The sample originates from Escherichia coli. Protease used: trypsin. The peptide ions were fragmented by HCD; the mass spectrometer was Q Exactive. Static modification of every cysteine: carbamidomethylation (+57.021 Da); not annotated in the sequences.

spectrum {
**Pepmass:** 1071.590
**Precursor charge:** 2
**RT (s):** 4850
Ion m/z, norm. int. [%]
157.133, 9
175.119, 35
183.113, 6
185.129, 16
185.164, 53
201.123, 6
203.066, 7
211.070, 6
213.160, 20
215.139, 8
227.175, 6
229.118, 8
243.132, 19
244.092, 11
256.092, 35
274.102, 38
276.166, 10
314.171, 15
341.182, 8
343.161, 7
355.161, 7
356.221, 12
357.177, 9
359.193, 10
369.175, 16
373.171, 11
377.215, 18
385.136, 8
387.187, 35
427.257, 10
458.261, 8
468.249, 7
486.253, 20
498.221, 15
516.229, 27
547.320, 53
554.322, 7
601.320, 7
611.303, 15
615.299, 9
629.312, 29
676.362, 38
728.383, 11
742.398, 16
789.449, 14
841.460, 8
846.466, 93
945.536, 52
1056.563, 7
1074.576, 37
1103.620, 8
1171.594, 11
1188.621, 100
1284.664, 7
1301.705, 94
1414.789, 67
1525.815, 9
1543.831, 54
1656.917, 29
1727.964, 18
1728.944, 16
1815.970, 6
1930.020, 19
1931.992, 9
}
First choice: VIN(deam)SALELLNEVGIEGLTTR [medium]
Precursor neutral mass: 2141.165 Da
Explained peaks: {"157.133": "internal AL-CO", "175.119": "y1", "185.129": "internal AL", "185.164": "a2", "201.123": "internal IN(deam)-CO", "203.066": "internal N(deam)S", "213.160": "b2", "215.139": "internal LT", "227.175": "internal LL", "229.118": "internal IN(deam)", "243.132": "internal LE", "244.092": "internal NE", "256.092": "internal N(deam)SA-H2O", "274.102": "internal N(deam)SA", "276.166": "y2", "314.171": "internal ALE", "343.161": "internal NEV", "356.221": "internal LEL", "357.177": "internal LNE", "377.215": "y3", "387.187": "internal IN(deam)SA", "427.257": "internal ALEL", "458.261": "a5", "468.249": "b5-H2O", "486.253": "b5", "547.320": "y5", "676.362": "y6", "728.383": "b7", "789.449": "y7", "841.460": "b8", "846.466": "y8", "945.536": "y9", "1056.563": "y10-H2O", "1074.576": "y10", "1171.594": "y11-NH3", "1188.621": "y11", "1301.705": "y12", "1414.789": "y13", "1525.815": "y14-H2O", "1543.831": "y14", "1656.917": "y15", "1727.964": "y16", "1930.020": "y18"}